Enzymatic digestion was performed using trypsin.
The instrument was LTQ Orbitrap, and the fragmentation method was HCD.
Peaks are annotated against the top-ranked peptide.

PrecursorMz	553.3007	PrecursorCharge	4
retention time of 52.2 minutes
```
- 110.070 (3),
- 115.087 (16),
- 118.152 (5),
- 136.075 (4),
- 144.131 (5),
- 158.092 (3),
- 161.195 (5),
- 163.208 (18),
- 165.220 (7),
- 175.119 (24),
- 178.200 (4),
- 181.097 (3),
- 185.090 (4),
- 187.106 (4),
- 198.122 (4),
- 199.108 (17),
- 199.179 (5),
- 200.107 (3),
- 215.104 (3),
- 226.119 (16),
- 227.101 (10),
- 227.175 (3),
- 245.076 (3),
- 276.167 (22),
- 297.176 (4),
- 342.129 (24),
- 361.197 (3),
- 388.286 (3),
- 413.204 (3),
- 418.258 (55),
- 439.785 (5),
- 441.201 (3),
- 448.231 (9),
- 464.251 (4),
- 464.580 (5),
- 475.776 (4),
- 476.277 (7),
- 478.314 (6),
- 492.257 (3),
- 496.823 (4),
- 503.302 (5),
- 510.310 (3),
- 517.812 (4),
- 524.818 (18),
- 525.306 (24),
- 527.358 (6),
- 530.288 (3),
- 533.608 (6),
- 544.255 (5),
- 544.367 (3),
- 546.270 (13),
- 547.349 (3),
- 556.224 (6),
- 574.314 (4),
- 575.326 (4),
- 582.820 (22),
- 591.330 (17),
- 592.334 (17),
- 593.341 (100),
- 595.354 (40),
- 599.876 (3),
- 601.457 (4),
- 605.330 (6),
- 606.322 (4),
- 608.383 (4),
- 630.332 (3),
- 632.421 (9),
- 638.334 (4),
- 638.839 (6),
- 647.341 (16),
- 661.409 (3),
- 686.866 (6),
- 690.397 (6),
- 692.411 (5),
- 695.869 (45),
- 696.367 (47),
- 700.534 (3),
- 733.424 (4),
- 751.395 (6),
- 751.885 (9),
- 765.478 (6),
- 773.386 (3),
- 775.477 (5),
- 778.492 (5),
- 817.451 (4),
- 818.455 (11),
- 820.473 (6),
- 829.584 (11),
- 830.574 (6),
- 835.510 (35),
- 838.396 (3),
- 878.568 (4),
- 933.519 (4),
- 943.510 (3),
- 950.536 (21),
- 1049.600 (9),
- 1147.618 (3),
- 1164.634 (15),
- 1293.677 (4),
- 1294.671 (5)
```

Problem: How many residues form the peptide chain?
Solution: It has 19 residues.

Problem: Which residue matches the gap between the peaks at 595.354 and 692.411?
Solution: The gap amounts to 97.057; the matching residue is proline (P) at residue mass 97.053.

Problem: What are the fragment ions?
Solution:
y1: 175.119
y2: 361.197
y3: 448.231
y4: 608.383
y6: 778.492
y7: 835.510
y7++: 418.258
y8: 950.536
y8++: 475.776
y9: 1049.600
y9++: 525.306
y10: 1164.634
y10++: 582.820
y11: 1293.677
y11++: 647.341
y12++: 695.869
y12+++: 464.251
b5: 595.354
b6: 692.411
b7: 820.473
y1-NH3: 158.092
y8-NH3: 933.519
y11-H2O++: 638.334
y12-H2O++: 686.866
a1: 165.220
int PED: 342.129
int GGLK[+32.0564]: 388.286
int PEDV: 441.201
int PEDVD: 556.224
y11-H2O++ isotope: 638.839
y12++ isotope: 696.367
y11 isotope: 1294.671

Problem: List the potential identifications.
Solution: [+32.0564]-K[+32.0564]EASDPQPEDVDGGLK[+32.0564]SWR
Assignment confidence: 0.90

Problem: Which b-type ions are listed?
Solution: b5, b6 and b7.

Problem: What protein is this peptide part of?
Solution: F-actin-capping protein subunit alpha-1 (Capza1, P47753), residues 103 to 121.

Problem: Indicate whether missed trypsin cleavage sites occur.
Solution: Zero missed sites.

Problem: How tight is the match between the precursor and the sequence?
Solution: Compared with the calculated m/z (553.3015), the error amounts to -1.4 ppm.